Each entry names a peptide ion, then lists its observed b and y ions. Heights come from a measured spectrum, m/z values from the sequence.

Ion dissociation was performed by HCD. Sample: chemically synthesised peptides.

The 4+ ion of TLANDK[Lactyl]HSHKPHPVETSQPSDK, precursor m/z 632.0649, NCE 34
771.040:100 y20^3
446.225:42 y4
215.139:41 b2
990.474:29 y9
544.267:28 y10^2
1087.527:26 y10
612.796:25 y11^2
747.361:20 y19^3
891.405:20 y8
709.347:17 y18^3
262.140:17 y2
661.315:17 y6
661.323:17 y12^2
905.945:11 y16^2
147.113:11 y1
762.363:11 y7
671.005:10 y17^3
1321.638:10 y12

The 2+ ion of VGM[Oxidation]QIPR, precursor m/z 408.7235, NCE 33
272.172:100 y2
513.314:73 y4
717.371:60 y6
175.119:41 y1
385.256:33 y3
157.097:20 b2
660.350:10 y5
304.133:7 b3
359.189:7 y6^2
330.679:6 y5^2
432.191:5 b4
257.161:3 y4^2

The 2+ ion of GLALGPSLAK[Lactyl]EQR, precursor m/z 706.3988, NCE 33
1057.564:100 y9
1000.542:74 y8
242.150:64 b3
171.113:39 b2
632.336:34 y4
175.119:32 y1
703.373:29 y5
500.775:16 y8^2
1170.648:16 y10
903.489:16 y7
816.457:16 y6
596.340:16 b7
529.285:11 y9^2
303.178:9 y2
555.314:7 b11^2
432.220:7 y3
412.255:7 b5